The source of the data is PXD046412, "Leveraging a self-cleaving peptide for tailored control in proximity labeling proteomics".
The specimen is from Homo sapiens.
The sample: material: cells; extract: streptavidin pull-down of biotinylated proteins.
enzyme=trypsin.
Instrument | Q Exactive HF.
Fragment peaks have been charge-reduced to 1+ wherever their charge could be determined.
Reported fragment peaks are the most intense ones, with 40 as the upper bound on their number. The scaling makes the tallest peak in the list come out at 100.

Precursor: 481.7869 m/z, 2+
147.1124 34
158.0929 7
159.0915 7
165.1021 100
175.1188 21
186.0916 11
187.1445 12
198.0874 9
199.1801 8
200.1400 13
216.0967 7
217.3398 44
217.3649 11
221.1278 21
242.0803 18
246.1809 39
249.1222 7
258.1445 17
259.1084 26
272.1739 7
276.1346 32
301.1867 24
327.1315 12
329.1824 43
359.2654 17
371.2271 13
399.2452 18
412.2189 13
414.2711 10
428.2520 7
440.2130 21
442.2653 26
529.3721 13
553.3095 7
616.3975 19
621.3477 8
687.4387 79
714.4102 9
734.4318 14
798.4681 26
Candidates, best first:
1. FQASGLIVK (secure, 99%)
Theoretical neutral mass: 961.5597 Da
Bonds covered: 6 of 8
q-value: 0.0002
Measured neutral mass: 961.559 Da
What each peak is: y1 147.11, ASG-H2O internal 198.09, ASG internal 216.10, y2 246.18, SGL internal 258.14, b2-NH3 259.11, b2 276.13, ASGL internal 329.18, y3 359.27, SGLI internal 371.23, y8-H2O²⁺ 399.25, y5 529.37, y6 616.40, y7 687.44, y8-NH3 798.47